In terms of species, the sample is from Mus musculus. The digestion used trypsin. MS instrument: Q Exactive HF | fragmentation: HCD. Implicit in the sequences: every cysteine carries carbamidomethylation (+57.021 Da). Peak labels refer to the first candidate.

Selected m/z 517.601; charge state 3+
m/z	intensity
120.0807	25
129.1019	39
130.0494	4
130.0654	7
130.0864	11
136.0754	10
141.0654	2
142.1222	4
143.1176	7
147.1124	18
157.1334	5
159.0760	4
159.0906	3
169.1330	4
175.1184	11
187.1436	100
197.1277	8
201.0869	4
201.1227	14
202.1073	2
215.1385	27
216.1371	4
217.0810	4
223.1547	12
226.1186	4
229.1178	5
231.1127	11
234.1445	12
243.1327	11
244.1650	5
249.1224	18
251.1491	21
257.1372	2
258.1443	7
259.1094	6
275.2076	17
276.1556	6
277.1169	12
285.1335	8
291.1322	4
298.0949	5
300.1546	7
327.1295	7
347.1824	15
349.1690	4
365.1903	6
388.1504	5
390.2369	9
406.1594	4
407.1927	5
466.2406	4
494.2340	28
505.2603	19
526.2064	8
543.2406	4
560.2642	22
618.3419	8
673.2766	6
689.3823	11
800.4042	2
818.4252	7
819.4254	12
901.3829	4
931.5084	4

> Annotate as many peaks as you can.
147.1124 y1 +K
275.2076 y2 +K
390.2369 y3 +D
505.2603 y4 +N(deam)
618.3419 y5 +L
689.3823 y6 +A
818.4252 y7 +E
931.5084 y8 +L
215.1385 b2 +TL
129.1019 y1-H2O
130.0864 y1-NH3
197.1277 b2-H2O
187.1436 a2
300.1546 internal ALN(deam)
388.1504 internal EFE-H2O
406.1594 internal EFE
120.0807 immonium F

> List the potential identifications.
TLEFELEALN(deam)DKK - 0.99

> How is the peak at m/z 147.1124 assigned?
The peak at m/z 147.1124 is the ion y1, which here means the last residue (K), charge 1+.

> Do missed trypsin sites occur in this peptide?
Number missed: 1, directly after K12.

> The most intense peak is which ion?
m/z 187.1436 = a2; the first 2 residues (TL), charge 1+, minus CO.

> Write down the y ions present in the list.
y1, y2, y3, y4, y5, y6, y7 and y8.